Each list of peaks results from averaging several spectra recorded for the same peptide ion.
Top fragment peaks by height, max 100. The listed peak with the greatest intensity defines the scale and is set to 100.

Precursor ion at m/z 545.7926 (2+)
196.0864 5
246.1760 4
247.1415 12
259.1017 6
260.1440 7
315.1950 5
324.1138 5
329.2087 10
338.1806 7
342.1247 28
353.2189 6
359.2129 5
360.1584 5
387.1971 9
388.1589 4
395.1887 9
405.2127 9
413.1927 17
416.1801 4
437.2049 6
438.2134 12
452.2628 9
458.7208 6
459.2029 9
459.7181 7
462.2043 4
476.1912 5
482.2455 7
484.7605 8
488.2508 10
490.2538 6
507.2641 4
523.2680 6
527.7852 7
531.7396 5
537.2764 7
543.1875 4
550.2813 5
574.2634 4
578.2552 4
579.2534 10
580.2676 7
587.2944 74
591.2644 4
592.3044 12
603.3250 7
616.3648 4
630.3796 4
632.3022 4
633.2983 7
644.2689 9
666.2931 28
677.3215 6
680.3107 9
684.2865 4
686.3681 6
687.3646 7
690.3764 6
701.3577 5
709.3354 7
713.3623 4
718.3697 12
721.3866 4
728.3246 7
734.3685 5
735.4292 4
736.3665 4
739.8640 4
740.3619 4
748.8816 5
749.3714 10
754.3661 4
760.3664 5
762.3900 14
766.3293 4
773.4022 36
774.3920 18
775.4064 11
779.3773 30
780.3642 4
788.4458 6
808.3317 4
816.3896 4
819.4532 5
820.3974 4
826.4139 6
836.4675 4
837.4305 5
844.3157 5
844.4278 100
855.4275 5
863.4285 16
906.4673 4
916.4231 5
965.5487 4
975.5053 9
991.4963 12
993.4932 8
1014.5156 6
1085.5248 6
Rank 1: VFASVPEDVK (secure)
Modified residues: none
Formula: C50H79N11O16
Theoretical neutral mass: 1089.5706 Da
Share of listed intensity explained: 36%
Cleavages seen: 7 of 9
Order taken from the database: E7-D8, V9-K10
Annotated peaks: 246.1760 -> y2, 247.1415 -> b2, 324.1138 -> int PED-H2O, 342.1247 -> int PED, 387.1971 -> y7++, 405.2127 -> b4, 413.1927 -> int SVPE, 490.2538 -> y4, 537.2764 -> parent-NH3++, 587.2944 -> y5, 686.3681 -> y6, 773.4022 -> y7, 826.4139 -> y8-H2O, 844.4278 -> y8, 991.4963 -> y9

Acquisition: Sample source (organism): Zea mays. Fragment ions were generated by CID.